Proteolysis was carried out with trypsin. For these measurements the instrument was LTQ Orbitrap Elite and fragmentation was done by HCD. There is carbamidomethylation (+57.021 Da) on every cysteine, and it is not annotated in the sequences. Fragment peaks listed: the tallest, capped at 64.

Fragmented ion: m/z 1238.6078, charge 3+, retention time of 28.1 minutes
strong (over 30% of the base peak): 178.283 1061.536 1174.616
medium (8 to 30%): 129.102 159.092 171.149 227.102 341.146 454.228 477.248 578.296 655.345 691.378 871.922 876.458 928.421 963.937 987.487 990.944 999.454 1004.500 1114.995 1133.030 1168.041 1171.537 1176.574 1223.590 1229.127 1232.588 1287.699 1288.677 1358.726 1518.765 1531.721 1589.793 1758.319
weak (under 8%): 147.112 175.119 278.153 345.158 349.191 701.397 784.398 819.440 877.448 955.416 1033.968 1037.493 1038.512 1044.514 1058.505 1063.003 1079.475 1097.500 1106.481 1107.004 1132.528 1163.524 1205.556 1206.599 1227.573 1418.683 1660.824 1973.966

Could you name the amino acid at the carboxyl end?
Residue: lysine (K).

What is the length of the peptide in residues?
34 amino acid residues.

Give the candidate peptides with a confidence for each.
VVPENLGLQEGTHELCYNAACALIGQGQLTQAMK
How sure: high, 99%
Competing matches: none

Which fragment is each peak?
y1-H2O (129.102), y1 (147.112), a2 (171.149), internal PE (227.102), y2 (278.153), internal PEN (341.146), internal CAL (345.158), y3 (349.191), internal PENL (454.228), y4 (477.248), y5 (578.296), y6 (691.378), y7 (819.440), y8 (876.458), y9-NH3 (987.487), y9 (1004.500), y10-NH3 (1044.514), y10 (1061.536), b19 2+ (1063.003), y11 (1174.616), b22-NH3 2+ (1205.556), parent-H2O 3+ (1232.588), y12 (1287.699), y13 (1358.726), y14 (1518.765), y28 2+ (1531.721), y15 (1589.793), y16 (1660.824), y32 2+ (1758.319)

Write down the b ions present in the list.
b19.